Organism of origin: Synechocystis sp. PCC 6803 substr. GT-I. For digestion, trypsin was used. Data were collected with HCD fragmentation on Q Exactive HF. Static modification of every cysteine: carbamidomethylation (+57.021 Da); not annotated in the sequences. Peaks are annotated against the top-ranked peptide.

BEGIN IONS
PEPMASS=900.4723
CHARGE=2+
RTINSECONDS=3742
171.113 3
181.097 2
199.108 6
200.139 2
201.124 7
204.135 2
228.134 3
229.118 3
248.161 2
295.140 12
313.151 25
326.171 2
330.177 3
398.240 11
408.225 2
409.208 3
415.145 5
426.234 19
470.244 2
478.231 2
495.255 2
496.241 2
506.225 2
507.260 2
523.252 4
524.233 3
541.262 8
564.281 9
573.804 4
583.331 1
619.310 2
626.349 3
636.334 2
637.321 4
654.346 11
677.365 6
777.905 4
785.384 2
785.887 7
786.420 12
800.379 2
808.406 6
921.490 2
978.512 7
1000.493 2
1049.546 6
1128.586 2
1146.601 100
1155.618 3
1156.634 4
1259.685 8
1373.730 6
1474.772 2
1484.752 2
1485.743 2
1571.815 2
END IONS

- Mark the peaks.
  248.161 y2 +TK, 507.260 y4 +CV, 564.281 y5 +G, 677.365 y6 +L, 808.406 y7 +M, 921.490 y8 +L, 978.512 y9 +G, 1049.546 y10 +A, 1146.601 y11 +P, 573.804 y11++, 1259.685 y12 +L, 1373.730 y13 +N, 1474.772 y14 +T, 1571.815 y15 +P, 786.420 y15++, 229.118 b2 +DL, 326.171 b3 +P, 541.262 b5 +TN, 654.346 b6 +L, 1128.586 y11-H2O, 777.905 y15-NH3++, 409.208 b4-H2O, 523.252 b5-H2O, 524.233 b5-NH3, 636.334 b6-H2O, 637.321 b6-NH3, 201.124 a2, 626.349 a6, 171.113 GL internal, 181.097 PT-H2O internal, 199.108 PT internal, 200.139 NL-CO internal, 228.134 NL internal, 295.140 PTN-H2O internal, 313.151 PTN internal, 426.234 LPTN internal, 470.244 PAGLM internal, 583.331 PAGLML internal

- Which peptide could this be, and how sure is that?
    DLPTNLPAGLMLGCVTK - 99%

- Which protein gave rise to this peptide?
  Porphobilinogen deaminase (hemC, P73660), residues 88 to 104.